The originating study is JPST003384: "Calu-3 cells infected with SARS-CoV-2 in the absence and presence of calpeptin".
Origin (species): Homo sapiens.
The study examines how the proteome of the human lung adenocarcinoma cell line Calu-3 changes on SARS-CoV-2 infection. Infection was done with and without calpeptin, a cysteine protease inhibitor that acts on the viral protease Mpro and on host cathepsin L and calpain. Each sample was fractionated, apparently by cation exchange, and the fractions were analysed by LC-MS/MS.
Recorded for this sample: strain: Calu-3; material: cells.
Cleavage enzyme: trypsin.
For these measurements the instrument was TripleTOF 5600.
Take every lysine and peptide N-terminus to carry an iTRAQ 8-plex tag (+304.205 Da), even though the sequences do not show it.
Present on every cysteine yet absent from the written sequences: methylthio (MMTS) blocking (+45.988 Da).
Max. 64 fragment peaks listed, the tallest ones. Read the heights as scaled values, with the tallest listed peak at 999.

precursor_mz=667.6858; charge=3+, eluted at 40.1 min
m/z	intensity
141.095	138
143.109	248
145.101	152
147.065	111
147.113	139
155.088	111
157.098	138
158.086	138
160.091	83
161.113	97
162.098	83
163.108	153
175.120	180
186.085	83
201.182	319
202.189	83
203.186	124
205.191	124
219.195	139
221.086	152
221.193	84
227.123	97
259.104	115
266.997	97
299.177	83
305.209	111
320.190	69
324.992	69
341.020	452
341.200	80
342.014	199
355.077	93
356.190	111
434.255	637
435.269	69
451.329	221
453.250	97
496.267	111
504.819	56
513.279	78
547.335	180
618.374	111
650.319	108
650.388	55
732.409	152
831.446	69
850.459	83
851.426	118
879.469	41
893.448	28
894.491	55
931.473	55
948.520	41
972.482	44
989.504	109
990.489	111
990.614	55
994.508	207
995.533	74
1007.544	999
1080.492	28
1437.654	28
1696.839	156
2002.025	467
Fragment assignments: 175.120 = y1 +R; 160.091 = y3^2+ +SG; 513.279 = y5 +PP; 1007.544 = y10; 434.255 = b1 +E; 547.335 = b2 +L; 618.374 = b3 +A; 732.409 = b4 +N; 994.508 = b6 +FD; 650.319 = y7-NH3; 893.448 = y9-NH3
Assignment: ELANFDPSRPGPPSGR, firm, 99%
Elemental formula: C80[13C]7H137N26[15N]O27
Monoisotopic mass: 2000.0382 Da
Matched intensity: 30%
Cleavages seen: 8 of 15
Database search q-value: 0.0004
Organism: Homo sapiens
Neutral mass: 2000.036 Da
Residues whose order the peaks leave open: F5-D6, P7-G11, S14-G15